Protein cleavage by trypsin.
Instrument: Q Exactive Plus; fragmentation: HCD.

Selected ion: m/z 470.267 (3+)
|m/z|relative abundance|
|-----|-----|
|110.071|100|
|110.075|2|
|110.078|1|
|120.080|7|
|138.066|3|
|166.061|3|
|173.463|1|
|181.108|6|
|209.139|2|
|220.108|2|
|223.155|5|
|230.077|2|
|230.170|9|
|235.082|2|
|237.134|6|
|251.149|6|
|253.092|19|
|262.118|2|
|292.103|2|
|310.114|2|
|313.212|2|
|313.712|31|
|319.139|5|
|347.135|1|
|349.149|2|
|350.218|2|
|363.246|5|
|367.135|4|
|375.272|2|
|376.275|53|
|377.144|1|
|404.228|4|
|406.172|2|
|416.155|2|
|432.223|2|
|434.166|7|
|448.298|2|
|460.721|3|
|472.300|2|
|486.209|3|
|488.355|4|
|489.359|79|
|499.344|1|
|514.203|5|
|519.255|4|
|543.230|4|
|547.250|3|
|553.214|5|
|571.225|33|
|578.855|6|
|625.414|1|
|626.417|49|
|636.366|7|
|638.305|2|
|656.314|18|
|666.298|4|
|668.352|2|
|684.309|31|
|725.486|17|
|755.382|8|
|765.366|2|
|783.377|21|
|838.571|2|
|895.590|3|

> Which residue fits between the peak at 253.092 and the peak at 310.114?
Observed 57.022, residue mass 57.021, matched to glycine (G).

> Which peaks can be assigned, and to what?
110.071 → immonium H
120.080 → immonium F
209.139 → internal VH-CO
223.155 → internal HL-CO
230.077 → internal DGG
230.170 → whole tag
235.082 → b2-H2O
237.134 → internal VH
251.149 → internal HL
253.092 → b2
262.118 → internal GGF
292.103 → b3-H2O
310.114 → b3
313.712 → y3²⁺
319.139 → internal GGFG
350.218 → internal IVH
363.246 → y4²⁺
367.135 → b4
376.275 → y1
377.144 → internal DGGF
448.298 → y6²⁺
460.721 → b9²⁺
486.209 → a5
489.359 → y2
514.203 → b5
543.230 → a6
553.214 → b6-H2O
571.225 → b6
578.855 → y9²⁺
626.417 → y3
636.366 → y10²⁺
656.314 → a7
666.298 → b7-H2O
684.309 → b7
725.486 → y4
755.382 → a8
765.366 → b8-H2O
783.377 → b8
838.571 → y5
895.590 → y6

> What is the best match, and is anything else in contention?
  HDGGFGIVHLK(tmt) (0.99)